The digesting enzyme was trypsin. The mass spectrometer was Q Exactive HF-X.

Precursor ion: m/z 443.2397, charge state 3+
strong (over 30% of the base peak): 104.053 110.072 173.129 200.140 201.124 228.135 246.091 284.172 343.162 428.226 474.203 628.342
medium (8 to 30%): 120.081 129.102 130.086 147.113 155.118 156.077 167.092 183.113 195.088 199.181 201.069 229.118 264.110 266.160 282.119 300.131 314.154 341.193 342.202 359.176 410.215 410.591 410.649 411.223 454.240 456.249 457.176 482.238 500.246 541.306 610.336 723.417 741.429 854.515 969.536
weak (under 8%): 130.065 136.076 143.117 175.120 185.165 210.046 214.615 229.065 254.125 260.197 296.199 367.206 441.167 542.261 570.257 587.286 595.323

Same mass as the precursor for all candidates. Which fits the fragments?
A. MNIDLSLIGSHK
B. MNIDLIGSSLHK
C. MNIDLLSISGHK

C
b and y ions matched: 12 for A, 10 for B and 14 for C.

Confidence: 99%
Fragment annotation: 104.053: imm(M) | 110.072: imm(H) | 129.102: y1-H2O+ | 130.086: y1-NH3+ | 147.113: y1+ | 167.092: internal GH-CO | 173.129: internal LS-CO | 183.113: internal LS-H2O | 195.088: internal GH | 200.140: internal NI-CO | 201.124: internal LS | 214.615: y4++ | 228.135: internal NI | 229.065: b2-NH3+ | 229.118: internal ID | 246.091: b2+ | 264.110: internal SGH-H2O | 266.160: y2-H2O+ | 282.119: internal SGH | 284.172: y2+ | 341.193: y3+ | 342.202: internal IDL | 343.162: internal NID | 359.176: b3+ | 410.215: y4-H2O+ | 428.226: y4+ | 456.249: internal NIDL | 457.176: b4-NH3+ | 474.203: b4+ | 541.306: y5+ | 570.257: b5-NH3+ | 587.286: b5+ | 610.336: y6-H2O+ | 628.342: y6+ | 723.417: y7-H2O+ | 741.429: y7+ | 854.515: y8+ | 969.536: y9+